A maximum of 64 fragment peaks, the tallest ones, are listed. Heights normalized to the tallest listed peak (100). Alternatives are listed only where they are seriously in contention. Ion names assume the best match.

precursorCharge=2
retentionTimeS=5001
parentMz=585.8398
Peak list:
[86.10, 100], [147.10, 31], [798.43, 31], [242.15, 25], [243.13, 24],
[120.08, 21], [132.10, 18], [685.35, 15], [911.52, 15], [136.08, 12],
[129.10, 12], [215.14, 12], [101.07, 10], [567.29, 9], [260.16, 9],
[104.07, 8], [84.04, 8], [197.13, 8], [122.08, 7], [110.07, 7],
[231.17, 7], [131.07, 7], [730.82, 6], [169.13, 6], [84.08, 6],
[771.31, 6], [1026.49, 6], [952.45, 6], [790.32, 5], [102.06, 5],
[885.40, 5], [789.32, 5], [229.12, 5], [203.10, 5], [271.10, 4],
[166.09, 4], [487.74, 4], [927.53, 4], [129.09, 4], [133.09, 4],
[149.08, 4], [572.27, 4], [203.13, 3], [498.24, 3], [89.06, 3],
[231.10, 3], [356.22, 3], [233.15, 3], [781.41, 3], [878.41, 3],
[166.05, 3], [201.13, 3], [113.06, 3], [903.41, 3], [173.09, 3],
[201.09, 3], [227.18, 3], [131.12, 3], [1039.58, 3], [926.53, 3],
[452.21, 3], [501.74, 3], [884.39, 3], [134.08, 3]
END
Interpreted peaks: 132.10 (y1), 260.16 (y2), 572.27 (b5), 685.35 (b6), 798.43 (b7), 911.52 (b8), 1039.58 (b9), 242.15 (y2-H2O), 243.13 (y2-NH3), 356.22 (y3-NH3), 781.41 (b7-NH3), 173.09 (EA-CO internal), 201.09 (EA internal), 227.18 (II internal), 229.12 (DI internal), 84.04 (immonium E-H2O), 84.08 (immonium K-NH3), 86.10 (immonium L/I), 101.07 (immonium Q), 102.06 (immonium E)
Call: KEAQDIILQL (very high)
Mods: none
Elemental formula: C52H91N13O17
Monoisotopic mass: 1169.6656 Da
Protein: Shugoshin 1 (SGO1, Q5FBB7)
Position in protein: 76-85
Taxon: Homo sapiens

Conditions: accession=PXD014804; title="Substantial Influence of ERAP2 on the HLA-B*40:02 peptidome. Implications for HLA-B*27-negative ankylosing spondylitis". Species: Homo sapiens. Conditions of this sample: strain: HMy2.C1R transfected with HLA-B*40:02; material: B lymphoblastoid cells; extract: HLA class I-bound peptides (W6/32 immunoaffinity, acid elution). Enzyme: none (no digestion step). Note that the data were acquired on Q Exactive with HCD fragmentation.